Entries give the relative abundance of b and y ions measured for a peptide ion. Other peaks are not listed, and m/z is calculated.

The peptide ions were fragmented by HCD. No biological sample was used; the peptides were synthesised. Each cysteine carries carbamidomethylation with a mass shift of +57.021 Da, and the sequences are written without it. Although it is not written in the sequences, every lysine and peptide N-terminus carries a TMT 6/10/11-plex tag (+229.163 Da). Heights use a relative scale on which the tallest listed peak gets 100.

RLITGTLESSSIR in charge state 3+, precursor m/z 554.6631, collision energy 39
[
175.119 : 100 y1
193.639 : 14 b1++
250.181 : 6 b2++
288.203 : 7 y2
375.235 : 6 y3
385.758 : 7 b5++
386.271 : 5 b1
436.282 : 14 b6++
462.267 : 12 y4
492.824 : 8 b7++
549.299 : 47 y5
557.345 : 24 b8++
600.861 : 11 b9++
644.377 : 5 b10++
678.342 : 37 y6
687.893 : 3 b11++
744.435 : 6 b12++
770.509 : 5 b5
791.426 : 15 y7
871.556 : 9 b6
892.473 : 3 y8
949.495 : 16 y9
1050.543 : 7 y10
]

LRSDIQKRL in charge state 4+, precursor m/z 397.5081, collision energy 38
[
132.102 : 3 y1
250.181 : 12 b2++
288.203 : 3 y2
293.697 : 3 b3++
323.234 : 5 y3++
343.254 : 14 b1
351.211 : 100 b4++
387.263 : 54 y4++
407.753 : 8 b5++
415.593 : 12 y8+++
433.943 : 23 b7+++
443.805 : 33 y5++
471.782 : 10 b6++
501.319 : 10 y6++
544.835 : 12 y7++
701.414 : 1 b4
942.557 : 1 b6
]

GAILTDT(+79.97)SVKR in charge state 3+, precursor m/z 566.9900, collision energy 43
[
175.119 : 100 y1
266.692 : 3 y2++
287.192 : 26 b1
316.226 : 8 y3++
358.229 : 78 b2
359.742 : 39 y4++
471.313 : 100 b3
584.397 : 43 b4
685.445 : 13 b5
800.472 : 26 b6
]

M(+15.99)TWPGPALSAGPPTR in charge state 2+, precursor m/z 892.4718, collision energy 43
[
175.119 : 50 y1
373.219 : 7 y3
377.206 : 41 b1
435.246 : 12 y9++
470.272 : 48 y4
478.253 : 26 b2
527.294 : 31 y5
598.331 : 31 y6
664.333 : 5 b3
685.363 : 20 y7
798.447 : 14 y8
818.407 : 9 b5
869.484 : 7 y9
966.537 : 17 y10
1023.558 : 26 y11
1120.611 : 100 y12
1306.690 : 35 y13
1407.738 : 13 y14
]

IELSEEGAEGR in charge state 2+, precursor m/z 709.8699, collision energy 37
[
175.119 : 38 y1
232.140 : 100 y2
343.254 : 46 b1
361.183 : 5 y3
432.220 : 5 y4
472.297 : 72 b2
489.242 : 64 y5
585.381 : 38 b3
618.284 : 36 y6
672.413 : 28 b4
747.327 : 9 y7
801.456 : 45 b5
834.359 : 29 y8
930.498 : 30 b6
947.443 : 40 y9
987.520 : 39 b7
1058.557 : 28 b8
1076.485 : 54 y10
1187.599 : 20 b9
]

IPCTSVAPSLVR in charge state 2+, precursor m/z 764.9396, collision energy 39
[
175.119 : 31 y1
274.187 : 4 y2
343.254 : 100 b1
387.271 : 2 y3
440.307 : 2 b2
474.303 : 1 y4
571.356 : 13 y5
593.816 : 2 y11++
600.338 : 2 b3
642.393 : 12 y6
701.385 : 2 b4
741.462 : 5 y7
788.417 : 6 b5
828.494 : 8 y8
887.486 : 5 b6
929.541 : 10 y9
958.523 : 7 b7
1089.572 : 6 y10
1142.608 : 4 b9
1186.625 : 79 y11
1354.760 : 1 b11
]

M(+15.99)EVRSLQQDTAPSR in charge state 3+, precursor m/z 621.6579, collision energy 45
[
175.119 : 71 y1
180.106 : 1 y3++
262.151 : 5 y2
359.204 : 39 y3
377.206 : 4 b1
430.241 : 24 y4
481.271 : 1 b6++
506.248 : 7 b2
531.289 : 100 y5
545.300 : 2 b7++
605.317 : 2 b3
629.829 : 2 y11++
646.315 : 21 y6
666.843 : 4 b9++
679.363 : 21 y12++
717.366 : 1 b10++
743.884 : 9 y13++
774.374 : 21 y7
801.411 : 1 b12++
902.433 : 15 y8
1015.517 : 12 y9
1102.549 : 17 y10
1258.650 : 2 y11
]